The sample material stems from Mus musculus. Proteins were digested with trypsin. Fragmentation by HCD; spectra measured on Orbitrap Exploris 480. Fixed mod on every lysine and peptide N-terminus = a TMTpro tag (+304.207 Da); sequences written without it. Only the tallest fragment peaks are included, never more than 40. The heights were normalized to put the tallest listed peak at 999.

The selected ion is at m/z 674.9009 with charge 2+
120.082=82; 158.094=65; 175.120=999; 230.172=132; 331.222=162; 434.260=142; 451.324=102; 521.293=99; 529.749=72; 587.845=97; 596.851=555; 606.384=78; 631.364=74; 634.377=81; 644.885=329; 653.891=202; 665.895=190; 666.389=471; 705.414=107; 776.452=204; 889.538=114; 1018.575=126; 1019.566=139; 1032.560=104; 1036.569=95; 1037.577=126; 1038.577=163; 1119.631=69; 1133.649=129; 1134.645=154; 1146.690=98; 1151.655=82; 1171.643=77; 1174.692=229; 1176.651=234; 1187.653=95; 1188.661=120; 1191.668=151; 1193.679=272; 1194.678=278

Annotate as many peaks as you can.
y1 175.12
y2 331.22
b1 434.26
b2 521.29
b3 634.38
b4 705.41
b5 776.45
b6 889.54
b7 1018.58
b8 1174.69
b8^2 587.85
y1-NH3 158.09
a3 606.38
a8 1146.69
p-H2O^2 665.90
p-NH3^2 666.39

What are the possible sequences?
{"ESLAAIERR": "confident, 99%"}

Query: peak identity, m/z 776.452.
m/z 776.452 is due to b5, that is, the first 5 residues (ESLAA), charge 1+.

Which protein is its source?
Sodium channel protein type 1 subunit alpha (Scn1a, A2APX8), residues 20 to 28.

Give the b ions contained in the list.
b1, b2, b3, b4, b5, b6, b7 and b8.

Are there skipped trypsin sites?
missed=1; after R8.